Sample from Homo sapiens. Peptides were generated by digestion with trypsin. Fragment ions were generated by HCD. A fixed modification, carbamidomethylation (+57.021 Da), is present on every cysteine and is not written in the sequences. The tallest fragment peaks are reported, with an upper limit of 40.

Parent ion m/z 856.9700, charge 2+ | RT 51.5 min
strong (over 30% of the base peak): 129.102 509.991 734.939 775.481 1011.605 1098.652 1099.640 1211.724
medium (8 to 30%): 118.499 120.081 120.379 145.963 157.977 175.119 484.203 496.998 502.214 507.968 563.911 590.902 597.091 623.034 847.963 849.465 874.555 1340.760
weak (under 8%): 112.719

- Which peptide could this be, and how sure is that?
  DEKEISHVLNFLIR
Posterior probability: 99%

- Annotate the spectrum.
  120.081 (F immonium) | 175.119 (y1) | 484.203 (b4-H2O) | 502.214 (b4) | 734.939 (y12^2) | 775.481 (y6) | 847.963 (p-H2O^2) | 874.555 (y7) | 1011.605 (y8) | 1098.652 (y9) | 1211.724 (y10) | 1340.760 (y11)

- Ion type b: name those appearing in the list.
  b4.

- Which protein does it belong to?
  U3 small nucleolar RNA-associated protein 15 homolog (UTP15, Q8TED0), residues 414 to 427.

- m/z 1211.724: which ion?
  m/z 1211.724 is assigned as y10, that is, the last 10 residues (ISHVLNFLIR), charge 1+.